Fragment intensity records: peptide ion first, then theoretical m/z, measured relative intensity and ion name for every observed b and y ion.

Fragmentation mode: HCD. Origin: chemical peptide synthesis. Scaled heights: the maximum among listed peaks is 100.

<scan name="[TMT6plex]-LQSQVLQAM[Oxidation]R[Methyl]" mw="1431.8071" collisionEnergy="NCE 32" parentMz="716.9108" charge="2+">
<mzs>189.135 336.170 343.254 407.207 471.313 535.266 558.345 686.403 747.418 785.472 875.477 898.556 962.509 1090.567 1097.652 1244.687</mzs>
<intensities>73.00 4.00 100.00 4.00 54.98 7.00 21.00 50.00 6.00 72.02 6.00 62.01 15.00 24.00 25.00 9.00</intensities>
<ion>"y1" "y2" "b1" "y3" "b2" "y4" "b3" "b4" "y6" "b5" "y7" "b6" "y8" "y9" "b8" "b9"</ion>
</scan>

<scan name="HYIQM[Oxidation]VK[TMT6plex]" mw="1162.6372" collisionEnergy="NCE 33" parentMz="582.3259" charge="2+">
<mzs>301.130 375.723 376.276 414.214 475.344 622.380 750.438 863.522 1026.586</mzs>
<intensities>100.00 6.00 24.00 28.00 15.00 10.00 21.00 27.00 6.00</intensities>
<ion>"b2" "y4(2+)" "y1" "b3" "y2" "y3" "y4" "y5" "y6"</ion>
</scan>

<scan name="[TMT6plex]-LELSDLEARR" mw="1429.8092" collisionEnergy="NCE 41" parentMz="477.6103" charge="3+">
<mzs>166.114 175.119 201.632 266.154 322.696 331.220 343.254 380.209 402.257 423.725 472.297 480.267 531.300 544.788 585.381 628.856 644.384 672.413 787.440 846.443 900.524</mzs>
<intensities>2.00 100.00 47.00 5.00 60.99 2.00 35.01 3.00 8.00 5.00 79.00 7.00 10.00 2.00 23.00 3.00 3.00 10.00 50.00 4.00 4.00</intensities>
<ion>"y2(2+)" "y1" "y3(2+)" "y4(2+)" "y5(2+)" "y2" "b1" "y6(2+)" "y3" "y7(2+)" "b2" "y8(2+)" "y4" "y9(2+)" "b3" "b9(2+)" "y5" "b4" "b5" "y7" "b6"</ion>
</scan>

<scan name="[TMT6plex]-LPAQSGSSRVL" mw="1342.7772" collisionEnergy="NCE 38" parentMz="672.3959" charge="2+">
<mzs>132.102 231.170 343.254 387.271 440.307 474.303 501.272 511.344 557.314 561.336 606.849 618.357 639.403 705.389 726.435 783.456 833.448 870.488 904.485 957.520 1001.537</mzs>
<intensities>1.00 10.00 100.00 2.00 3.00 2.00 4.00 8.00 18.01 1.00 3.00 5.00 10.00 10.00 3.00 4.00 6.00 4.00 7.00 2.00 89.99</intensities>
<ion>"y1" "y2" "b1" "y3" "b2" "y4" "y10(2+)" "b3" "b9(2+)" "y5" "b10(2+)" "y6" "b4" "y7" "b5" "b6" "y8" "b7" "y9" "b8" "y10"</ion>
</scan>

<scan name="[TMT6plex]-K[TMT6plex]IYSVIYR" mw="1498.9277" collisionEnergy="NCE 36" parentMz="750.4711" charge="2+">
<mzs>175.119 338.182 451.266 475.807 525.342 550.335 581.884 587.428 637.367 663.415 700.512 800.430 863.576 913.514 950.608 1049.676 1162.760 1325.823</mzs>
<intensities>95.02 15.00 8.00 58.98 100.00 7.00 96.00 32.01 6.00 35.01 14.00 20.00 17.00 32.01 27.00 46.00 42.99 41.99</intensities>
<ion>"y1" "y2" "y3" "b4(2+)" "b5(2+)" "y4" "b6(2+)" "b1" "y5" "b7(2+)" "b2" "y6" "b3" "y7" "b4" "b5" "b6" "b7"</ion>
</scan>

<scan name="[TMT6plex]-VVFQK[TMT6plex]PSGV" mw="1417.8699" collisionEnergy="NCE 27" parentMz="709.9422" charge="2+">
<mzs>329.239 359.193 428.307 530.850 575.375 579.376 622.892 651.403 703.434 716.450 844.509 991.577 1060.692 1090.646</mzs>
<intensities>50.98 20.00 38.99 100.00 14.00 6.00 26.00 27.00 17.00 18.99 14.00 33.01 14.00 46.00</intensities>
<ion>"b1" "y4" "b2" "b5(2+)" "b3" "b6(2+)" "b7(2+)" "b8(2+)" "b4" "y5" "y6" "y7" "b5" "y8"</ion>
</scan>

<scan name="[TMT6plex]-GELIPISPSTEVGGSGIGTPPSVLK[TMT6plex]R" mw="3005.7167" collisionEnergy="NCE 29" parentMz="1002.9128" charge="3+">
<mzs>175.119 287.192 416.234 513.337 529.318 532.377 563.861 592.372 642.402 645.461 648.914 677.424 720.940 739.455 749.451 777.962 827.496 852.539 892.017 928.614 939.571 942.541 986.057 1025.667 1034.584 1078.100 1123.656 1126.715 1134.642 1183.168 1224.704 1239.710 1296.252 1296.820 1416.810 1440.874 1452.815 1497.895 1509.836 1554.917 1653.985 1783.027</mzs>
<intensities>6.33 1.27 10.13 31.64 32.91 1.27 2.53 8.86 100.00 2.53 1.27 3.80 3.80 3.80 5.06 8.86 7.59 25.32 2.53 6.33 36.72 2.53 1.27 48.10 18.98 10.13 3.80 5.06 2.53 48.10 2.53 3.80 2.53 6.33 2.53 3.80 5.06 6.33 2.53 21.52 5.06 1.27</intensities>
<ion>"y1" "b1" "b2" "y7(2+)" "b3" "y2" "y8(2+)" "y9(2+)" "b4" "y3" "y10(2+)" "y11(2+)" "y12(2+)" "b5" "y13(2+)" "y14(2+)" "y15(2+)" "b6" "y16(2+)" "y6" "b7" "y17(2+)" "y18(2+)" "y7" "y19(2+)" "y20(2+)" "b9" "y8" "y21(2+)" "y22(2+)" "b10" "y23(2+)" "y24(2+)" "y10" "b25(2+)" "y12" "b12" "y13" "b13" "y14" "y15" "y16"</ion>
</scan>

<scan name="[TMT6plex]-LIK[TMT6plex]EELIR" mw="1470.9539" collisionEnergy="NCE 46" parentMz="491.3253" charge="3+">
<mzs>175.119 288.203 343.254 401.287 407.302 456.338 471.823 508.819 530.330 536.344 565.361 592.886 659.372</mzs>
<intensities>100.00 10.00 50.00 23.00 28.00 23.00 38.99 4.00 21.00 54.98 4.00 4.00 10.00</intensities>
<ion>"y1" "y2" "b1" "y3" "b3(2+)" "b2" "b4(2+)" "y6(2+)" "y4" "b5(2+)" "y7(2+)" "b6(2+)" "y5"</ion>
</scan>

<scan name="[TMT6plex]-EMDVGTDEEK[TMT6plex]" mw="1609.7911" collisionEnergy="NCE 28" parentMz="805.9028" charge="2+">
<mzs>359.213 376.276 605.280 634.361 704.349 907.457 977.445 1006.525</mzs>
<intensities>33.33 33.33 100.00 50.00 16.66 33.33 33.33 50.00</intensities>
<ion>"b1" "y1" "b3" "y3" "b4" "y6" "b7" "y7"</ion>
</scan>

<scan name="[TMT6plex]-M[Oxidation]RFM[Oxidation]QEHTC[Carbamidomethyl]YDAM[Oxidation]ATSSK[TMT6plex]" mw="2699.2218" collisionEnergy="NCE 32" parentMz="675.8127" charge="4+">
<mzs>275.674 326.197 376.276 407.862 414.209 435.234 441.544 463.308 494.888 542.759 549.242 550.340 587.585 611.264 651.387 660.275 661.813 683.954 717.637 722.425 741.828 823.360 869.460 880.873 916.392 940.497 989.909 1025.428 1055.524 1084.512</mzs>
<intensities>1.00 2.00 22.00 1.00 1.00 2.00 2.00 46.00 8.00 2.00 4.00 87.99 100.00 71.00 62.01 34.01 6.00 5.00 1.00 43.99 7.00 4.00 5.00 24.00 24.00 2.00 7.00 3.00 1.00 1.00</intensities>
<ion>"y3(2+)" "y4(2+)" "y1" "b7(3+)" "b4(2+)" "y6(2+)" "b8(3+)" "y2" "b9(3+)" "b6(2+)" "b10(3+)" "y3" "b11(3+)" "b12(3+)" "y4" "b13(3+)" "b8(2+)" "b14(3+)" "b15(3+)" "y5" "b9(2+)" "b10(2+)" "y6" "b11(2+)" "b12(2+)" "y7" "b13(2+)" "b14(2+)" "y8" "b6"</ion>
</scan>